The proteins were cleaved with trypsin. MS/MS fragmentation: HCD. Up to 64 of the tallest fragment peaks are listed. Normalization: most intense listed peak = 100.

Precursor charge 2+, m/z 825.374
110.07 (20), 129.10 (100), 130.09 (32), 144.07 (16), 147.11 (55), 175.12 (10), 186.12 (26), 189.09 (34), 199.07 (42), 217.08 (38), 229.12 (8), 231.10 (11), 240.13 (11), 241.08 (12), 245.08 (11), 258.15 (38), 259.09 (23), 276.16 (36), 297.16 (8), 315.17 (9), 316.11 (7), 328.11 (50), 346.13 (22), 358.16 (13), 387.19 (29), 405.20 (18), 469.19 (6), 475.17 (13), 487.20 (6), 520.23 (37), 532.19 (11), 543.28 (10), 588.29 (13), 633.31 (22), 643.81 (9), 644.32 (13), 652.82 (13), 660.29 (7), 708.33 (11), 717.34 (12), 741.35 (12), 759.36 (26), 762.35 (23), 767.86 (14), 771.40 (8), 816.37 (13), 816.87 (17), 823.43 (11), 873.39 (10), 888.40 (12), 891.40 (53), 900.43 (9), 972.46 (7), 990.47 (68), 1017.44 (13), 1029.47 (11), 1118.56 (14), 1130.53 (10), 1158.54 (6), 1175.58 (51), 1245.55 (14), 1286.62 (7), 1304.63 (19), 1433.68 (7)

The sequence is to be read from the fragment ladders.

The 2+ precursor ion, m/z 825.374, has neutral mass 1648.733 Da.

y series, reading in from the C-terminus, initial value water plus a proton (19.018):
y1 147.11: +128.09 = K
y2 276.16: +129.05 = E
y3 405.20: +129.04 = E
y4 520.23: +115.03 = D
y5 633.31: +113.08 = L/I
y6 762.35: +129.04 = E
y7 891.40: +129.05 = E
y8 990.47: +99.07 = V
y9 1118.56: +128.09 = K
y10 1175.58: +57.02 = G
y11 1304.63: +129.05 = E
y12 1433.68: +129.05 = E
Final y -> MH+: 216.06 = a gap, perhaps D + T, or E + S

Take a proton (1.007) as the start and read the b series from the N-terminus:
b2 217.08: +216.07 = a gap, perhaps D + T, or E + S
b3 346.13: +129.05 = E
b4 475.17: +129.04 = E
b5 532.19: +57.02 = G
b6 660.29: +128.10 = K
b7 759.36: +99.07 = V
b8 888.40: +129.04 = E
b9 1017.44: +129.04 = E
b10 1130.53: +113.09 = L/I
b11 1245.55: +115.02 = D
Subtracting water and the last b ion from MH+: 386.18 = an unassigned stretch

So far the sequence reads [gap 216.07]EEGKVEELDEEK, with masses in place of the unread parts. L is written for L/I.

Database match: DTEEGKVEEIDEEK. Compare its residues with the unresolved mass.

- DT: calculated 216.075, observed 216.07
The peptide's calculated mass is 1648.732 Da.

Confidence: confident
Marked peaks: y1-H2O at 129.10; y1-NH3 at 130.09; y1 at 147.11; int GK at 186.12; a2 at 189.09; b2-H2O at 199.07; b2 at 217.08; int VE at 229.12; int TE at 231.10; int EE-H2O at 241.08; int DE at 245.08; y2-H2O at 258.15; int EE at 259.09; y2 at 276.16; int EGK-H2O at 297.16; int EGK at 315.17; int EEG at 316.11; b3-H2O at 328.11; b3 at 346.13; int VEE at 358.16; y3-H2O at 387.19; y3 at 405.20; b4 at 475.17; int EEID at 487.20; y4 at 520.23; b5 at 532.19; y10++ at 588.29; y5 at 633.31; y11-H2O++ at 643.81; y11++ at 652.82; b6 at 660.29; y12-H2O++ at 708.33; y12++ at 717.34; b7-H2O at 741.35; b7 at 759.36; y6 at 762.35; y13++ at 767.86; precursor-H2O++ at 816.37; precursor-NH3++ at 816.87; y7-H2O at 873.39; b8 at 888.40; y7 at 891.40; y8-H2O at 972.46; y8 at 990.47; b9 at 1017.44; y9 at 1118.56; b10 at 1130.53; y10 at 1175.58; b11 at 1245.55; y11-H2O at 1286.62; y11 at 1304.63; y12 at 1433.68